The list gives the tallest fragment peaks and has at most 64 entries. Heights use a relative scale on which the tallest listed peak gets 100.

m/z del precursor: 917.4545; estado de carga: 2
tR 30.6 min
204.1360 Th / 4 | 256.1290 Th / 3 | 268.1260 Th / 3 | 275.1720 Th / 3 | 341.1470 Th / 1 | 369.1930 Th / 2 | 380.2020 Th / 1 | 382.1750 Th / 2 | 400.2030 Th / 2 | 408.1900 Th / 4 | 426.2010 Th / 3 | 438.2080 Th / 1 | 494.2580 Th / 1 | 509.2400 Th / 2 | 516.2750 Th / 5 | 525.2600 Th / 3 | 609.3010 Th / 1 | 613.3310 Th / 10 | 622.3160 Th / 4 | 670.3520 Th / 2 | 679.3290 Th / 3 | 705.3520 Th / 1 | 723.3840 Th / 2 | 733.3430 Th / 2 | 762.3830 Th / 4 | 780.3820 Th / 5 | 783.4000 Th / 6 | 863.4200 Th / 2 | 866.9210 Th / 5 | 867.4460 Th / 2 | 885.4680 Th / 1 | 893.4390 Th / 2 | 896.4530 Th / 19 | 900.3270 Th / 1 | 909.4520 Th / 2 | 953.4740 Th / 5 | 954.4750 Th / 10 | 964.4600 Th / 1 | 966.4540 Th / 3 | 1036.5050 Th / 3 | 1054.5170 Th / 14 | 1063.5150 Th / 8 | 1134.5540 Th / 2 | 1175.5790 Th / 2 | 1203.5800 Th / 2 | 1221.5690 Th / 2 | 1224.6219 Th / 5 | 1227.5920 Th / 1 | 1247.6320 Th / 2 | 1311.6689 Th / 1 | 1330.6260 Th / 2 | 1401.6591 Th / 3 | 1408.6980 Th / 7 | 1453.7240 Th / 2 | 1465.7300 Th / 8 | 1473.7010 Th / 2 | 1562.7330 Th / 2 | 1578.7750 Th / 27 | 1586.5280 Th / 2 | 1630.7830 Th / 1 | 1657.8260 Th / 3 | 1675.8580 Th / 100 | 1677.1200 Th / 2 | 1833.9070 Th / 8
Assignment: TGPP(+15.99)GPSGITGP(+15.99)P(+15.99)GPP(+15.99)GAAGK
Probability correct: 75%
Fragment annotation: [(204.1360, "y2"), (256.1290, "b3"), (275.1720, "y3"), (341.1470, "int. GP(+15.99)P(+15.99)G"), (408.1900, "b5-H2O"), (426.2010, "b5"), (516.2750, "y6"), (613.3310, "y7"), (670.3520, "y8"), (762.3830, "b9-H2O"), (780.3820, "b9"), (783.4000, "y9"), (863.4200, "b10-H2O"), (866.9210, "y20^2"), (896.4530, "y10"), (953.4740, "y11"), (1036.5050, "y12-H2O"), (1054.5170, "y12"), (1203.5800, "b14-H2O"), (1221.5690, "b14"), (1224.6219, "y14"), (1311.6689, "y15"), (1408.6980, "y16"), (1465.7300, "y17"), (1578.7750, "y18"), (1630.7830, "b19"), (1657.8260, "y19-H2O"), (1675.8580, "y19"), (1833.9070, "parent")]

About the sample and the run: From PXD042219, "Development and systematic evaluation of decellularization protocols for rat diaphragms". Material from Rattus norvegicus was analysed. The digestion used trypsin. Run on impact II.